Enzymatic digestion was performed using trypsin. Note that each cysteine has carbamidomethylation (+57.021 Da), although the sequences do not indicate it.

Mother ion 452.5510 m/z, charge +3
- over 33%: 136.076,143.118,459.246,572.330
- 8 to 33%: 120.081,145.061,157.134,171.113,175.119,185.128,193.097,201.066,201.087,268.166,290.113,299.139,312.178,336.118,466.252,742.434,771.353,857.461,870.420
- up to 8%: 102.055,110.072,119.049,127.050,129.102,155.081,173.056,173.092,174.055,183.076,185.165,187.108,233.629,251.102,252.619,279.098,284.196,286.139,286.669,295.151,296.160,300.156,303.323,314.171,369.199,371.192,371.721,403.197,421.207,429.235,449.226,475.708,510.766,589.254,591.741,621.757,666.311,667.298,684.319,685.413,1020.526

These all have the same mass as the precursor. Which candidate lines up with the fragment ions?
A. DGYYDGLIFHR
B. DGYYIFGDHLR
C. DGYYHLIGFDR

A (DGYYDGLIFHR).

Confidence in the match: confident, 99%
Interpreted peaks:
110.07	H immonium
120.08	F immonium
136.08	Y immonium
143.12	internal GL-CO
145.06	a2
171.11	internal GL
173.06	b2
175.12	y1
251.10	internal YD-CO
279.10	internal YD
284.20	internal GLI
286.14	internal DGL
286.67	y4²⁺
295.15	y2-NH3
312.18	y2
336.12	b3
371.72	y6²⁺
429.24	y7²⁺
459.25	y3
510.77	y8²⁺
572.33	y4
685.41	y5
742.43	y6
857.46	y7
1020.53	y8